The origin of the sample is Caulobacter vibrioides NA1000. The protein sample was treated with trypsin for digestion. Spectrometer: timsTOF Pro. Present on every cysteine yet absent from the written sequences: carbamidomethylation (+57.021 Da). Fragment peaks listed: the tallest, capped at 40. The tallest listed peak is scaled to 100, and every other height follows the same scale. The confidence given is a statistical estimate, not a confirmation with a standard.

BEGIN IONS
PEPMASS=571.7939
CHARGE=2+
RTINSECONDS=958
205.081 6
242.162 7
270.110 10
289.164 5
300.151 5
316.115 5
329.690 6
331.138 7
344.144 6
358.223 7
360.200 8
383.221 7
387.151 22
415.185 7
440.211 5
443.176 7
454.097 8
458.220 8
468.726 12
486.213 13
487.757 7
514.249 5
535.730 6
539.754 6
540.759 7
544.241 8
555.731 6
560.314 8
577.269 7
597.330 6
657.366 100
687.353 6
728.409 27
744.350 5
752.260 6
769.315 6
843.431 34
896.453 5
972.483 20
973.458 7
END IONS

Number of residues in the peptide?
11 residues long.

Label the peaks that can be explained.
289.164	y2
360.200	y3
560.314	y5
657.366	y6
728.409	y7
843.431	y8
972.483	y9
300.151	b3
415.185	b4
486.213	b5
316.115	internal-EDA
344.144	internal-VED

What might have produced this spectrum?
AVEDAPTVANR
How sure: confident, 99%

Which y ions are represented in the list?
y2, y3, y5, y6, y7, y8 and y9.

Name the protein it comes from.
Integral membrane protein (CCNA_00516, A0A0H3C5M9), residues 85 to 95.